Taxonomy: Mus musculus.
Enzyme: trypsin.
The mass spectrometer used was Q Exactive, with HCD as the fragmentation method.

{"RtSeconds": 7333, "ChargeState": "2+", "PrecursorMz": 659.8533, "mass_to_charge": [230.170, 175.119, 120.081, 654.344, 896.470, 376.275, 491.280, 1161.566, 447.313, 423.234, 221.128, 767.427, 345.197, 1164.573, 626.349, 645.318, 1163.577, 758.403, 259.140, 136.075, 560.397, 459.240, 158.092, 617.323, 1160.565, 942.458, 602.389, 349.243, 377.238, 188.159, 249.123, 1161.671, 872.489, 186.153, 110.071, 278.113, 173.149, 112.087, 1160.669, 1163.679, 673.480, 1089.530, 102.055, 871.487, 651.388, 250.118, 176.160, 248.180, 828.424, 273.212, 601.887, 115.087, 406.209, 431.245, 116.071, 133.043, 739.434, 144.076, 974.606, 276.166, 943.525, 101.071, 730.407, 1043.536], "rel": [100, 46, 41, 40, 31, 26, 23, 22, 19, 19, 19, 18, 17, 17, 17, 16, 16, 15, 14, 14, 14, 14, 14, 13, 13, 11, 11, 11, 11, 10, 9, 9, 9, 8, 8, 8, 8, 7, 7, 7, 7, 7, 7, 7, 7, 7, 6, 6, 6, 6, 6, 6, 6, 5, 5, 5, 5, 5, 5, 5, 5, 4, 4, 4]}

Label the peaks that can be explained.
230.170 is whole tag | 175.119 is y1 | 120.081 is imm. F | 654.344 is b3 | 896.470 is b5 | 491.280 is b2 | 423.234 is y3 | 767.427 is b4 | 626.349 is a3 | 259.140 is y2-NH3 | 136.075 is imm. Y | 158.092 is y1-NH3 | 942.458 is y7 | 349.243 is a1 | 377.238 is b1 | 112.087 is imm. R-NH3 | 102.055 is imm. E | 828.424 is y6 | 406.209 is y3-NH3 | 739.434 is a4 | 276.166 is y2 | 1043.536 is b6

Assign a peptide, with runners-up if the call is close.
(tmt)-FNYIEFTR (0.99)

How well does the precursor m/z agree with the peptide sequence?
Calculated m/z 659.8533 implies an error of 0.0 ppm.

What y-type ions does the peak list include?
y1, y2, y3, y6 and y7.

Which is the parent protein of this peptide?
Myosin regulatory light chain 12B (Myl12b, Q3THE2), residues 154 to 161; the same sequence is also encoded elsewhere (other genes: 3).

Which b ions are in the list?
b1, b2, b3, b4, b5 and b6.